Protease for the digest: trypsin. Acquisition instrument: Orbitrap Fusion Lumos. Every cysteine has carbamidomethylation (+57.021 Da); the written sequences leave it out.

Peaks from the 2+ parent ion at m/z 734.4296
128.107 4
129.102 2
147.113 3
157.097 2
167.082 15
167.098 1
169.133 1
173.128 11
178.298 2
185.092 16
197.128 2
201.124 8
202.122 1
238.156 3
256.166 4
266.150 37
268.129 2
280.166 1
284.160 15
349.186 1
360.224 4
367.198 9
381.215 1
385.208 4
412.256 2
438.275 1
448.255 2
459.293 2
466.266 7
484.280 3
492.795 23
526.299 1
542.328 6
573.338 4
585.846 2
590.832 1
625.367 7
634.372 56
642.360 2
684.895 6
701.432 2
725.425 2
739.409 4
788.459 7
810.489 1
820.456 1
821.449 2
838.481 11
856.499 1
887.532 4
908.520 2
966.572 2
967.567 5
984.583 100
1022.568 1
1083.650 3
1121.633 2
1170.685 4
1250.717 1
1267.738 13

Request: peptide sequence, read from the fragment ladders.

Precursor neutral mass is 1466.845 Da (m/z 734.4296, charge state 2+).

y ions, from the C-terminus, starting at water plus a proton (19.018):
y1 147.113: +128.095 = K
y3 360.224: +213.111 = a gap that could be G + R, or N + V
y4 459.293: +99.069 = V
y5 573.338: +114.045 = N
y6 701.432: +128.094 = K
y7 788.459: +87.027 = S
y8 887.532: +99.073 = V
y9 984.583: +97.051 = P
y10 1083.650: +99.067 = V
y11 1170.685: +87.035 = S
y12 1267.738: +97.053 = P
Step from the final y ion to the whole peptide (MH+): 200.11 = a gap that could be L/I + S, or T + V

b-ion series, N-terminus onward, starting at 1.007 (a proton):
b2 201.124: +200.117 = a gap that could be L/I + S, or T + V
b4 385.208: +184.084 = a gap that could be P + S
b5 484.280: +99.072 = V

Combined: [gap 200.117]PSVPVSKNV[gap 213.111]K. These steps give only the mass of each gap.

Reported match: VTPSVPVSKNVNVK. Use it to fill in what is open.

- VT: calculated 200.116, observed 200.117
- NV: calculated 213.111, observed 213.111
The whole peptide comes to 1466.846 Da, against 1466.845 measured.

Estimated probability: 99%
Peak labels: y9 (984.583) | y12++ (634.372) | internal-PSV-H2O (266.150) | y9++ (492.795) | internal-PS (185.092) | internal-PS-H2O (167.082) | internal-PSV (284.160) | y12 (1267.738) | a2 (173.128) | b4-H2O (367.198) | b2 (201.124) | y7 (788.459) | y12-H2O++ (625.367) | b5-H2O (466.266) | y10++ (542.328) | y13++ (684.895) | y11 (1170.685) | y5 (573.338) | b4 (385.208) | y8 (887.532) | y3 (360.224) | y1 (147.113) | y10 (1083.650) | b5 (484.280) | y6 (701.432) | precursor-H2O++ (725.425) | internal-PVSK (412.256) | y11++ (585.846) | internal-PS-CO (157.097) | y4 (459.293) | y9-H2O (966.572) | internal-VP (197.128) | y1-H2O (129.102) | y12-NH3 (1250.717) | b3-H2O (280.166) | internal-PVSKN (526.299) | internal-VP-CO (169.133) | internal-PSVP (381.215)